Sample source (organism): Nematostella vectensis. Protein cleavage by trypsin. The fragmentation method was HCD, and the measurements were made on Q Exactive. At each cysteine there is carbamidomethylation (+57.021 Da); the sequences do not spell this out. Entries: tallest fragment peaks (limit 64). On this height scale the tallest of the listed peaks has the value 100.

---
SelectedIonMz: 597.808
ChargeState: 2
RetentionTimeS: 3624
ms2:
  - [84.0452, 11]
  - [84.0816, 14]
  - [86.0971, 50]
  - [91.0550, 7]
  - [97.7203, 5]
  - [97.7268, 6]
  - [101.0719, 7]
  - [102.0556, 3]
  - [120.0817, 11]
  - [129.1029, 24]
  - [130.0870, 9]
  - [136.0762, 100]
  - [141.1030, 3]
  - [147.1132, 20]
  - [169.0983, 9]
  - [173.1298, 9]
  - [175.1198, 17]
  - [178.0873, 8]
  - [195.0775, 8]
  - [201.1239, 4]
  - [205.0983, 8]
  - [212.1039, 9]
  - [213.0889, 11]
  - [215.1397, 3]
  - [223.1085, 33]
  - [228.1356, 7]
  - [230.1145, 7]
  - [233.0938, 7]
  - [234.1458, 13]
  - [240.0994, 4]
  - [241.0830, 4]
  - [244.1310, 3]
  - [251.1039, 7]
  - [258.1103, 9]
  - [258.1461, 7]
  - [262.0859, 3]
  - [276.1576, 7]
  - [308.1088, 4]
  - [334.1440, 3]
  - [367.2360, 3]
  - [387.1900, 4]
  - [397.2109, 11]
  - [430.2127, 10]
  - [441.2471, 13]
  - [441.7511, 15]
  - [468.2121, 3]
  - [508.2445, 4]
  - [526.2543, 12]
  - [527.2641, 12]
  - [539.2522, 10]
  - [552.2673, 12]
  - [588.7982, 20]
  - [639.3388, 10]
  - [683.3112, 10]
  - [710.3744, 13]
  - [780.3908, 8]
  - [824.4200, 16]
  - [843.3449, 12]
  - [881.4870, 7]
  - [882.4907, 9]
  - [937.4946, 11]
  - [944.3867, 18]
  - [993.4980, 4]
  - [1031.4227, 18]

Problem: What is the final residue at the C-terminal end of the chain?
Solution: Residue: lysine (K).

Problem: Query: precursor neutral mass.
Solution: 1193.601 Da [(m/z − 1.00728) × 2].

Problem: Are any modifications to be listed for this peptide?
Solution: No modifications to list.

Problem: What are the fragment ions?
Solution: {"y1 +K": 147.1132, "y2 +S": 234.1458, "y3 +Y": 397.2109, "y4 +E": 526.2543, "y5 +L": 639.3388, "y6 +A": 710.3744, "y7 +N": 824.4200, "b2 +QE": 258.1103, "y1-H2O": 129.1029, "y1-NH3": 130.0870, "y4-H2O": 508.2445, "b2-H2O": 240.0994, "b2-NH3": 241.0830, "b4-NH3": 468.2121, "b5-NH3": 539.2522, "b7-H2O": 780.3908, "a1": 101.0719, "a2": 230.1145, "prec-H2O 2+": 588.7982, "internal YS-CO": 223.1085, "internal LN": 228.1356, "internal YS-H2O": 233.0938, "internal YS": 251.1039, "imm E-H2O": 84.0452, "imm K-NH3": 84.0816, "imm L/I": 86.0971, "imm E": 102.0556, "imm Y": 136.0762}

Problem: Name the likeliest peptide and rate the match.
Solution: QELNALEYSK (prob. 0.99)

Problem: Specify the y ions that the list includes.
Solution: y1, y2, y3, y4, y5, y6 and y7.

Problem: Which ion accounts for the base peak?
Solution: Ion: imm Y. m/z: 136.0762. Corresponds to the immonium ion of tyrosine.